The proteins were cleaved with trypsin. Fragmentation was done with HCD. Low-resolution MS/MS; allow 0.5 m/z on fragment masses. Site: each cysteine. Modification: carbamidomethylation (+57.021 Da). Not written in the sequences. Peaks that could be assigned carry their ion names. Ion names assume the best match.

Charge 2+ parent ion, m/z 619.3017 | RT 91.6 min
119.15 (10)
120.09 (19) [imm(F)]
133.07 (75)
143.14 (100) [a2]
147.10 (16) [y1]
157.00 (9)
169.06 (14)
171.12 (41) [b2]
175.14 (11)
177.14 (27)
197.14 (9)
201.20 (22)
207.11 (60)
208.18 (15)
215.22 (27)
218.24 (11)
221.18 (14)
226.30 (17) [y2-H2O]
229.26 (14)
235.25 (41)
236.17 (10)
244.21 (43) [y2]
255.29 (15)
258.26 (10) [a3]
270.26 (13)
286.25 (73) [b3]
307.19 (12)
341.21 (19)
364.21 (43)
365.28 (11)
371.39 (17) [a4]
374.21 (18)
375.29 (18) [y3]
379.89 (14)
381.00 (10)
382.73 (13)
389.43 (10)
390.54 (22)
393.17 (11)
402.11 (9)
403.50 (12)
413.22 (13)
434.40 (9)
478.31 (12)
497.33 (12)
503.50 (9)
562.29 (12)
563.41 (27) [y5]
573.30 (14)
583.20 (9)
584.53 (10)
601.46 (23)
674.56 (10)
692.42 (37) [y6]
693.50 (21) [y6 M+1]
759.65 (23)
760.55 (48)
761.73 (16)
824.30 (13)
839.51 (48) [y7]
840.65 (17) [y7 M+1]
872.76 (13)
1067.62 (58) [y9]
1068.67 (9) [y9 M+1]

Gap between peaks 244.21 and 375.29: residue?
They sit 131.08 apart, and that matches methionine (M) (residue mass 131.04).

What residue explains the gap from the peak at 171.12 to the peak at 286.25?
They sit 115.13 apart, and that matches aspartate (D) (residue mass 115.03).

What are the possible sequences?
AVDIFEGMMPK, confident

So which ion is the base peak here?
The signal at m/z 143.14 is annotated a2: the first 2 residues (AV), charge 1+, minus CO.